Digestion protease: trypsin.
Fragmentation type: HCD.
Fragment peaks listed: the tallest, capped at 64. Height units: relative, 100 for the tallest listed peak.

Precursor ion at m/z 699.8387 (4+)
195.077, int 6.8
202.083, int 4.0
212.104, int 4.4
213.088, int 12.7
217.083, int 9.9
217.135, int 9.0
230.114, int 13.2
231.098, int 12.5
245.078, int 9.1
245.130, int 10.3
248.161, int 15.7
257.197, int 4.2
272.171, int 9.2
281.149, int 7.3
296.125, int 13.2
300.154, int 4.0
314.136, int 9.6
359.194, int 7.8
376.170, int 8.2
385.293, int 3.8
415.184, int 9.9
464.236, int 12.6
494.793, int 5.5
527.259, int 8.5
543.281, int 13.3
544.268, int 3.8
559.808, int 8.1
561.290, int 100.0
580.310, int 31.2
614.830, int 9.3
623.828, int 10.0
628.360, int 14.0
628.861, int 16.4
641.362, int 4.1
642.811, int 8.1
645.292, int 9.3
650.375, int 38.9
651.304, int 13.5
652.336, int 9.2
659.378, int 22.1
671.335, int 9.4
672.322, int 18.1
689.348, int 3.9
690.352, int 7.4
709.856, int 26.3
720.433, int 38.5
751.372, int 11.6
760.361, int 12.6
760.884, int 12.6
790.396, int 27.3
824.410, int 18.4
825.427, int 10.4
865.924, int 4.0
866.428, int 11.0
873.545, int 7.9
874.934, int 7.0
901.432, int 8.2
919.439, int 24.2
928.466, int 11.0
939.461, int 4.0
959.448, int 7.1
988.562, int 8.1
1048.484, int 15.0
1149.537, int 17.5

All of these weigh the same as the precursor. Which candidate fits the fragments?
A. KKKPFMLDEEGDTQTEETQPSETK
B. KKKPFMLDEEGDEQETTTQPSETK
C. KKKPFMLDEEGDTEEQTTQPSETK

Best fit: A
For the b and y ions, the match counts are 20 for A, 14 for B and 14 for C.

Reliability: almost certain
Fragment annotation:
TQ-18 internal	212.104
TE-18 internal	213.088
DT internal	217.083
PF-28 internal	217.135
TQ internal	230.114
TE internal	231.098
DE internal	245.078
PF internal	245.130
y2	248.161
b2	257.197
y5^2	281.149
PSE-18 internal	296.125
PSE internal	314.136
y3-18	359.194
PFM internal	376.170
b3	385.293
PSET internal	415.184
y4	464.236
b8^2	494.793
y5-18	543.281
y5-17	544.268
y5	561.290
b10-18^2	614.830
b10^2	623.828
b11^2	652.336
y6-18	671.335
y6-17	672.322
y6	689.348
b12^2	709.856
b13-18^2	751.372
y7	790.396
b14^2	824.410
b15-18^2	865.924
b15-17^2	866.428
b7	873.545
b15^2	874.934
y8-18	901.432
y8	919.439
b16^2	939.461
b8	988.562
y9	1048.484
y10	1149.537